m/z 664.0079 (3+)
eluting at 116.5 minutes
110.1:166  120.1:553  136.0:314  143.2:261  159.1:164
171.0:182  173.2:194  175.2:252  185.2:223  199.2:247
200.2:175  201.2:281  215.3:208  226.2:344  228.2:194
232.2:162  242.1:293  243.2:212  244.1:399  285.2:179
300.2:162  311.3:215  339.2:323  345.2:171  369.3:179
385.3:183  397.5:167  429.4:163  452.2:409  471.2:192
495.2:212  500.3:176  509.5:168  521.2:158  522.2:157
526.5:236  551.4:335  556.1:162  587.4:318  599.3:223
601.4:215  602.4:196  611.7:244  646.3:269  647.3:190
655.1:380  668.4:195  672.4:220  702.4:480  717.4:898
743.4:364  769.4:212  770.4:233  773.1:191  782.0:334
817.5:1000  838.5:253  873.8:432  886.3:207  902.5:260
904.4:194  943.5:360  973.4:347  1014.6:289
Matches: no peptide assigned
Observed mass: 1989.002 Da

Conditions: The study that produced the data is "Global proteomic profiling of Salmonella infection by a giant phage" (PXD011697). Recorded for this sample: organism: Salmonella enterica serovar Typhimurium; material: cells; medium: M9CA medium with glucose. The protein sample was treated with trypsin for digestion. The measurements were made on Orbitrap Fusion Lumos. Fragment m/z values are accurate only to about 0.5.